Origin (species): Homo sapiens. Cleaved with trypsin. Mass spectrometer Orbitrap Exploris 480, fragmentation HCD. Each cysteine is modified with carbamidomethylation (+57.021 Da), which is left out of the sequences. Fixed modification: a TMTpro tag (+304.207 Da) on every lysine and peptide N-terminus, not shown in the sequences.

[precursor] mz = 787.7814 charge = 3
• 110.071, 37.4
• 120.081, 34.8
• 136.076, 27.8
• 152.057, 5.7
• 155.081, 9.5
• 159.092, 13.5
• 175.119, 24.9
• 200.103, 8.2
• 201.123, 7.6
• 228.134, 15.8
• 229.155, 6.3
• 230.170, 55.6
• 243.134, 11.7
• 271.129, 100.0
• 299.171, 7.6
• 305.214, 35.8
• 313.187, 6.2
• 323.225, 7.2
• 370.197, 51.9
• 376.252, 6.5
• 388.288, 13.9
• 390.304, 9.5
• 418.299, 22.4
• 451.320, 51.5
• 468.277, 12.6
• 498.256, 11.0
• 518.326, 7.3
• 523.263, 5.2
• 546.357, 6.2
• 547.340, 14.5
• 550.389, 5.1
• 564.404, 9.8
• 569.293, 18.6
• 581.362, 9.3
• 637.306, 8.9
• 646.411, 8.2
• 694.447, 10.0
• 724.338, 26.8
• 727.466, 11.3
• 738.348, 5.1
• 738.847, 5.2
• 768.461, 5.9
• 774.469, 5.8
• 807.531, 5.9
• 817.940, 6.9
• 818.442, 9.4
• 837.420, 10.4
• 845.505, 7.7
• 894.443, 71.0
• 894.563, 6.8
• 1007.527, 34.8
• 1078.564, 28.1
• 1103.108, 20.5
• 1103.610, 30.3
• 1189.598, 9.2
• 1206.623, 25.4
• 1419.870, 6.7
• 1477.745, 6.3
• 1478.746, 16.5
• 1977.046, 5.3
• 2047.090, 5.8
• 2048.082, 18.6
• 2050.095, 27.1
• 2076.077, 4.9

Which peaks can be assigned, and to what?
451.320 y1, 564.404 y2, 727.466 y3, 418.299 b1, 547.340 b2, 646.411 b3, 774.469 b4, 845.505 b5, 817.940 b11²⁺, 1103.610 b7-H2O, 390.304 a1, 299.171 internal VQA, 120.081 imm(F), 136.076 imm(Y), 305.214 intact tag, 818.442 b11²⁺ M+1

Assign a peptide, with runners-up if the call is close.
LEVQAFERIEDYIK (very strong)

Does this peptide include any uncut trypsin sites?
1 altogether: after R8.

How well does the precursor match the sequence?
Referenced to the computed m/z of 787.7818, the error is -0.6 ppm.

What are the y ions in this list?
y1, y2 and y3.